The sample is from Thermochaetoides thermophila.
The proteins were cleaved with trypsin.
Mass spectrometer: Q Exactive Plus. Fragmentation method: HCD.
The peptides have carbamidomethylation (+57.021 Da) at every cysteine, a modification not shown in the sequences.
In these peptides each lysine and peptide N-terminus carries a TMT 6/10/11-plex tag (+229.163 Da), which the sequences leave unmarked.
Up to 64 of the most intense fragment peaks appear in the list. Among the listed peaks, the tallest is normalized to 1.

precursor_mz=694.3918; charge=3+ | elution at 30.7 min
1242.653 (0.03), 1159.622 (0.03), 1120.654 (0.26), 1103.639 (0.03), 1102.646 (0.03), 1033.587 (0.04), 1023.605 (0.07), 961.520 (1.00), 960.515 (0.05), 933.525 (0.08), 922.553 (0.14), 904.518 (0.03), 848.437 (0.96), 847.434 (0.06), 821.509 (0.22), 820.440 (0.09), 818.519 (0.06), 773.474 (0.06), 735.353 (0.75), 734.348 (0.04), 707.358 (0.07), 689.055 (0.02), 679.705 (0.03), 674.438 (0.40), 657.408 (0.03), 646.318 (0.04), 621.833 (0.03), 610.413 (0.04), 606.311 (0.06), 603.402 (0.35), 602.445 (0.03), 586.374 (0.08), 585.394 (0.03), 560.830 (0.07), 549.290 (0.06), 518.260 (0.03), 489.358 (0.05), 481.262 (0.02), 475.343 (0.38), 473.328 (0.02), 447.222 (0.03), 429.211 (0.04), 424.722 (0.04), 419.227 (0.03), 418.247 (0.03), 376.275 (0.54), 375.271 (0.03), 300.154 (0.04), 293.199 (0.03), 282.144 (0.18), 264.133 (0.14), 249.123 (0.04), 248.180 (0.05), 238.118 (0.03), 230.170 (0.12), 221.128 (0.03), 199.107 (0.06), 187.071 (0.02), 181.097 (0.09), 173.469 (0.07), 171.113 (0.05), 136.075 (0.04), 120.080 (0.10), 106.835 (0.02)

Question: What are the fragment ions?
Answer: 120.080 is immonium F; 171.113 is internal-PT-CO; 181.097 is internal-PT-H2O; 187.071 is internal-GE; 199.107 is internal-PT; 221.128 is internal-TF-CO; 230.170 is cleaved tag; 249.123 is internal-TF; 282.144 is internal-GEL-H2O; 300.154 is internal-GEL; 376.275 is y1; 418.247 is b2; 447.222 is internal-PTTF; 475.343 is y2; 518.260 is internal-PTTFA; 549.290 is b3; 560.830 is y8++; 585.394 is y3-H2O; 586.374 is y3-NH3; 603.402 is y3; 606.311 is b4; 646.318 is internal-PTTFAQ; 657.408 is y4-NH3; 674.438 is y4; 707.358 is a5; 735.353 is b5; 820.440 is a6; 821.509 is y5; 848.437 is b6; 922.553 is y6; 933.525 is a7; 961.520 is b7; 1023.605 is y7; 1102.646 is y8-H2O; 1120.654 is y8; 1159.622 is b9; 1242.653 is b10-H2O

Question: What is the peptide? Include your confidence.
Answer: STMGELLPTTFAQVK (prob. 99%)

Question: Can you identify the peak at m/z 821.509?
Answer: Assignment for m/z 821.509: y5, i.e. the last 5 residues (FAQVK), charge 1+.

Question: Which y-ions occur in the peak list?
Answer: y1, y2, y3, y4, y5, y6, y7 and y8.